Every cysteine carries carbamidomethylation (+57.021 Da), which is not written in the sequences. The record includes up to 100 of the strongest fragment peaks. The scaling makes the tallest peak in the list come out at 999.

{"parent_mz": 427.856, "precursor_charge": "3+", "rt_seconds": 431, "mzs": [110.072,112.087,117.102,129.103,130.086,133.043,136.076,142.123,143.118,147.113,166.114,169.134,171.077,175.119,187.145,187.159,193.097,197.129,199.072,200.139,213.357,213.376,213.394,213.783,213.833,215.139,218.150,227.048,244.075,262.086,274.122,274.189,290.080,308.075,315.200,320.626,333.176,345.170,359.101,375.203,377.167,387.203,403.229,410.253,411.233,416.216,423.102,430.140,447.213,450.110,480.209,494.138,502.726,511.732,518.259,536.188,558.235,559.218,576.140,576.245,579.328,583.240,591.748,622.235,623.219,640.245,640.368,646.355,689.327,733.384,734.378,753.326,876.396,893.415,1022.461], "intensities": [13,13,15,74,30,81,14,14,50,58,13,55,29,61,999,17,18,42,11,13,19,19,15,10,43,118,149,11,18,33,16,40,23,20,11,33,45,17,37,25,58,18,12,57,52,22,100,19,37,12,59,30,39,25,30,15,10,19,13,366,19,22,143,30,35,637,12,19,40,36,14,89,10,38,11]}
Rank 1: VCECSKDEVR
Probability correct: 0.90
Other possibilities: -
Intensity explained: 14%
Source protein: Integrin beta (itgb1b, Q3YAA0)
Residues: 496-505
Taxon: Danio rerio
Measured neutral mass: 1280.546 Da
Order taken from the database: none
Marked peaks: 591.748 y9^2; 133.043 imm. C(cam); 175.119 y1; 274.189 y2; 502.726 y8-18^2; 893.415 y7; 447.213 y7^2; 733.384 y6; 518.259 y4; 511.732 y8^2; 583.240 y9-17^2; 646.355 y5; 112.087 imm. R-17; 403.229 y3; 1022.461 y8; 876.396 y7-17

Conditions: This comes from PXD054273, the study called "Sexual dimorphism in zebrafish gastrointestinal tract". The origin of the sample is Danio rerio. Conditions of this sample: material: gastrointestinal tract. Protein cleavage by trypsin. Which instrument and fragmentation? Q Exactive HF and HCD.